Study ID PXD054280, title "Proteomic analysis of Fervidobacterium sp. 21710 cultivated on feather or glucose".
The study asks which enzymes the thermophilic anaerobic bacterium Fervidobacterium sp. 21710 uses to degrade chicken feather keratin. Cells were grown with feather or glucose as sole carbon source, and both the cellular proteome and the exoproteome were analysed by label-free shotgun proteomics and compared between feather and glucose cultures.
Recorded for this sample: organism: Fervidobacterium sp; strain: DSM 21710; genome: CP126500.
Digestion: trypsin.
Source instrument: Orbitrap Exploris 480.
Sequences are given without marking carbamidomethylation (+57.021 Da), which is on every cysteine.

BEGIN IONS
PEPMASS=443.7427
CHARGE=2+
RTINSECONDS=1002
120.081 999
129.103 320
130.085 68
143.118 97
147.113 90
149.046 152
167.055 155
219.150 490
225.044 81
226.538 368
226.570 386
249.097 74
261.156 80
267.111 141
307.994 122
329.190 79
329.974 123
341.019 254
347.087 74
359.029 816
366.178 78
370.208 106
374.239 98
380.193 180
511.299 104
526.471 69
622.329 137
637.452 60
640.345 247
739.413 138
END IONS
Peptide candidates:
1. FVEHINK	0.99
Mods: none
Elemental formula: C41H63N11O11
Monoisotopic mass: 885.4709 Da
Error: -0.0 ppm
Cleavages seen: 6 of 6
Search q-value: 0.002
Precursor neutral mass: 885.471 Da
Residues whose order the peaks leave open: none
Peak labels:
m/z 147.113: y1
m/z 261.156: y2
m/z 374.239: y3
m/z 511.299: y4
m/z 640.345: y5
m/z 739.413: y6
m/z 370.208: y6 2+
m/z 129.103: y1-H2O
m/z 130.085: y1-NH3
m/z 622.329: y5-H2O
m/z 219.150: a2
m/z 249.097: internal-EH-H2O
m/z 267.111: internal-EH
m/z 366.178: internal-VEH
m/z 380.193: internal-EHI
m/z 120.081: imm. F